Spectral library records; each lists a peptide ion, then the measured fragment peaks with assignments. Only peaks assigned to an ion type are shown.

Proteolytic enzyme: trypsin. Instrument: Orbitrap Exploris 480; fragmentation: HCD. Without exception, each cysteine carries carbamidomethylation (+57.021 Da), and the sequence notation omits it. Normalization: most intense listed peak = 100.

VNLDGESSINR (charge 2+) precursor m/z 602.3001
[877.400,100] y_8+
[214.118,79] b_2+
[990.487,51] y_9+
[762.373,31] y_7+
[576.309,27] y_5+
[200.139,24] internal NL-CO
[197.092,14] b_2-NH3+
[705.352,13] y_6+
[175.119,11] y_1+
[186.123,9] a_2+
[489.277,8] y_4+
[1104.528,8] y_10+
[860.379,8] y_8-NH3+
[228.134,7] internal NL
[859.391,6] y_8-H2O+
[1087.500,6] y_10-NH3+
[289.161,6] y_2+
[327.204,5] b_3+
[745.344,4] y_7-NH3+
[972.475,4] y_9-H2O+
[402.246,3] y_3+
Match probability: 99%

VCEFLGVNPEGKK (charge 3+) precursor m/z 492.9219
[129.102,100] y_1-H2O+
[558.324,85] y_5+
[828.449,65] y_8+
[102.055,55] imm E
[672.367,49] y_6+
[147.112,47] y_1+
[279.665,40] y_5++
[706.320,36] b_6+
[689.342,32] y_12++
[437.147,31] internal CEF
[130.086,30] y_1-NH3+
[260.106,26] b_2+
[941.543,25] y_9+
[332.229,19] y_3+
[389.150,18] b_3+
[609.337,18] y_11++
[536.215,18] b_4+
[678.329,17] a_6+
[120.081,16] imm F
[655.336,16] y_6-NH3+
[336.685,14] y_6++
[328.174,13] y_6-NH3++
[600.326,12] y_11-H2O++
[471.271,12] y_9++
Match probability: 99%

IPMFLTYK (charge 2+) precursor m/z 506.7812
[450.238,100] y_7++
[899.468,53] y_7+
[802.415,51] y_6+
[120.081,47] imm F
[671.376,43] y_5+
[129.102,30] y_1-H2O+
[136.075,29] imm Y
[147.113,21] y_1+
[201.105,21] internal PM-CO
[229.098,13] internal PM
[411.223,12] y_3+
[247.107,11] internal TY-H2O
[130.086,10] y_1-NH3+
[215.139,10] internal LT
[183.149,9] a_2+
[376.167,9] internal PMF
[524.308,8] y_4+
[310.175,7] y_2+
[211.144,7] b_2+
[197.128,7] internal LT-H2O
[233.164,6] internal FL-CO
[237.123,6] internal TY-CO
[590.303,6] internal PMFLT
[265.118,5] internal TY
[489.256,5] b_4+
[261.159,5] internal FL
[104.053,5] imm M
Match probability: 99%